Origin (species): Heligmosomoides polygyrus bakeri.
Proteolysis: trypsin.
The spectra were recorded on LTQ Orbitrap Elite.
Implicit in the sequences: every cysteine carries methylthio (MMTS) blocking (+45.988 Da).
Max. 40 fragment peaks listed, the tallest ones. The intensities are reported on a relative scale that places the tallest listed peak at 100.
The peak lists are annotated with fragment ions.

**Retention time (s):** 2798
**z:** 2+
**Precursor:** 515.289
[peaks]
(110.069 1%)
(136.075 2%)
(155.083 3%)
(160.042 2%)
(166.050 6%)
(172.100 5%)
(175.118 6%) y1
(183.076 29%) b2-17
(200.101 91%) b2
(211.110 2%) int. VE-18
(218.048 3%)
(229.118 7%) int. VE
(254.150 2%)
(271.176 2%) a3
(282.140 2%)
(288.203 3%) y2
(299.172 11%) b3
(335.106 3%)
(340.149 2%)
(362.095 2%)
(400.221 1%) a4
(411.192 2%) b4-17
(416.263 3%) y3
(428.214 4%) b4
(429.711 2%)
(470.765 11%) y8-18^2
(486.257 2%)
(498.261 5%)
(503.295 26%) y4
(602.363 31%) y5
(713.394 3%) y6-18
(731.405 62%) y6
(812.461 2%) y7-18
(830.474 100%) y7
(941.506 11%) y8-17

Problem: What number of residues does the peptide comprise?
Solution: Number of residues: 9.

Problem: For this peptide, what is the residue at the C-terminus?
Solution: It is arginine (R).

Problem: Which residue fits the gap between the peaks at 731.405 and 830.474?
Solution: They sit 99.069 apart, and that matches valine (V) (residue mass 99.068).

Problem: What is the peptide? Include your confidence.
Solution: AQVEVSQIR, high